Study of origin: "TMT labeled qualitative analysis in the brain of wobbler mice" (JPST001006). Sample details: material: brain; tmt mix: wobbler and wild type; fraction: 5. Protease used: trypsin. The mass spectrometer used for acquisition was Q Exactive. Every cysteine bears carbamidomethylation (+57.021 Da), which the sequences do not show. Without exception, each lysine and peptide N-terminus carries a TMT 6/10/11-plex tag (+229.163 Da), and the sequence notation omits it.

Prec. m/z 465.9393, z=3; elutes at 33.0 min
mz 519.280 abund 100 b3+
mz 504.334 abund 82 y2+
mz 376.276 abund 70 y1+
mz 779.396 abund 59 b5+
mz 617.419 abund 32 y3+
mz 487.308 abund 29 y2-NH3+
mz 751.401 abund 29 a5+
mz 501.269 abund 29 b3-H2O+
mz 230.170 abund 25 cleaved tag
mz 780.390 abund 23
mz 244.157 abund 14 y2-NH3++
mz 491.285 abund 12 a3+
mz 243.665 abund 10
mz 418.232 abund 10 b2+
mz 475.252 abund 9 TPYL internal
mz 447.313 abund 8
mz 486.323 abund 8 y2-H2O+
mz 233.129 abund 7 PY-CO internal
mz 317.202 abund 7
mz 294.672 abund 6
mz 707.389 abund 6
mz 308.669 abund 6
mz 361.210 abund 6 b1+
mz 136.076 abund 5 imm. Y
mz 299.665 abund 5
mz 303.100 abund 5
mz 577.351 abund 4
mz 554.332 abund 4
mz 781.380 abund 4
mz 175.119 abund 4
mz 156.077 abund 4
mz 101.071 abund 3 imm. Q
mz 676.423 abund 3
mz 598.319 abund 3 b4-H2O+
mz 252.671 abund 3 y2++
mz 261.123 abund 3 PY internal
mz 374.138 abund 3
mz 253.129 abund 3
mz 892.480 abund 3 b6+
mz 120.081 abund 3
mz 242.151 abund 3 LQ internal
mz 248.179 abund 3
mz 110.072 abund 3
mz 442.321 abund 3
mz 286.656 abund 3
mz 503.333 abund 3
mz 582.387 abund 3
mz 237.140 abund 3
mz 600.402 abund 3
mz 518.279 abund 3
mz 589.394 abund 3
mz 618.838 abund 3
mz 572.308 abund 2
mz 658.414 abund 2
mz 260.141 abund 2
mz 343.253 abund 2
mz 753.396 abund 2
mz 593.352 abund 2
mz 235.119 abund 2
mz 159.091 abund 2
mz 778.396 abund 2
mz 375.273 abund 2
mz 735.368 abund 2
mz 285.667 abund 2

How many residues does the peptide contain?
Number of residues: 8.

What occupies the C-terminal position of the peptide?
It is lysine (K).

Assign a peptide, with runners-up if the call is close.
MGTPYLQK (prob. 0.99)

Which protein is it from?
Dynamin-1 (Dnm1, P39053), residues 272 to 279.